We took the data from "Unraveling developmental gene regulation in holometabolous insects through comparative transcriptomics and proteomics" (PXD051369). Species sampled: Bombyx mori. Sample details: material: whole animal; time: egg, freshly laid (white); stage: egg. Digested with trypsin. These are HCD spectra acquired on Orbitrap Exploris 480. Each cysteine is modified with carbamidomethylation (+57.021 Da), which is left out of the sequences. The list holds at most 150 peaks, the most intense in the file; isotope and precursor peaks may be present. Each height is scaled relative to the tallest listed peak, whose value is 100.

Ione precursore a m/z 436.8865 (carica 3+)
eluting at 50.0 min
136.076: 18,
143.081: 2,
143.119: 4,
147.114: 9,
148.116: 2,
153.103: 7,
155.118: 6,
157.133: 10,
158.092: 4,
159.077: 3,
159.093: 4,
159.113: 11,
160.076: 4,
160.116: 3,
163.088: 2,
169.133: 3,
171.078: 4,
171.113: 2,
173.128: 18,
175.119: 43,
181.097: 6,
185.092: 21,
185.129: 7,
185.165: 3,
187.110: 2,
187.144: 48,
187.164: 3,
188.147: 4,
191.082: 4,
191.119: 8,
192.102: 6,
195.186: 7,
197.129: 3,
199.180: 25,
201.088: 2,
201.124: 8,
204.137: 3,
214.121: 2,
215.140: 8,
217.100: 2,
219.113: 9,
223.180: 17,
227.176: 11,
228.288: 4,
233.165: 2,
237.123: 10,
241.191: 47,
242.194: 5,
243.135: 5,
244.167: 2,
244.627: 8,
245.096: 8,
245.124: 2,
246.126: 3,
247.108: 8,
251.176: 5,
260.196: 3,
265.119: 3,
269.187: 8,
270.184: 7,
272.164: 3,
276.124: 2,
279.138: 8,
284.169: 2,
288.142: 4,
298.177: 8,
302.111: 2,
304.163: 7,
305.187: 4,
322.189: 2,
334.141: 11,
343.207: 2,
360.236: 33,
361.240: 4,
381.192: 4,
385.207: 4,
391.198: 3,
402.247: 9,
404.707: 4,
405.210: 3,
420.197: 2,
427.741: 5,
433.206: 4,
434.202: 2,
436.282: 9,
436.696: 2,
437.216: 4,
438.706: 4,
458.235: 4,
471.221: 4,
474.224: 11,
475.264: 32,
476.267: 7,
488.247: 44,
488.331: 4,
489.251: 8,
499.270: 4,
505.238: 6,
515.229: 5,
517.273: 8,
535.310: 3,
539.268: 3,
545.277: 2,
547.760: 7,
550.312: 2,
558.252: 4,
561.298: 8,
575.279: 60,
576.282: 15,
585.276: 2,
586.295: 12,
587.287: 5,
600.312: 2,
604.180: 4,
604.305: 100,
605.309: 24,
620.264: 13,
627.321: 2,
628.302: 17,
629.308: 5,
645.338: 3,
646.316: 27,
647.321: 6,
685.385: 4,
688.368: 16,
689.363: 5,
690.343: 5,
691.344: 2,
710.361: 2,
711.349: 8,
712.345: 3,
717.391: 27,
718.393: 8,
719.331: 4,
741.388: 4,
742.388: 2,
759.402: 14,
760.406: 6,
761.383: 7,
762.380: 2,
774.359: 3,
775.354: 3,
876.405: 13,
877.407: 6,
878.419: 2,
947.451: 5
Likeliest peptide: TLFADAEKEER (confidence 0.99)
PTMs: none | Elemental formula: C56H89N15O21 | Calculated mass: 1307.6357 Da | Bonds covered: 10 of 10 | From protein: Coiled-coil domain-containing protein 51 (A0A8R2GC03) | Species: Bombyx mori | Measured neutral mass: 1307.638 Da | Residues whose order the peaks leave open: none
Interpreted peaks: 175.119 -> y1 | 304.163 -> y2 | 433.206 -> y3 | 561.298 -> y4 | 690.343 -> y5 | 761.383 -> y6 | 381.192 -> y6^2 | 876.405 -> y7 | 438.706 -> y7^2 | 947.451 -> y8 | 474.224 -> y8^2 | 547.760 -> y9^2 | 604.305 -> y10^2 | 215.140 -> b2 | 158.092 -> y1-NH3 | 197.129 -> b2-H2O | 187.144 -> a2 | 334.141 -> int(FAD) | 188.147 -> a2 13C | 691.344 -> y5 13C | 762.380 -> y6 13C | 877.407 -> y7 13C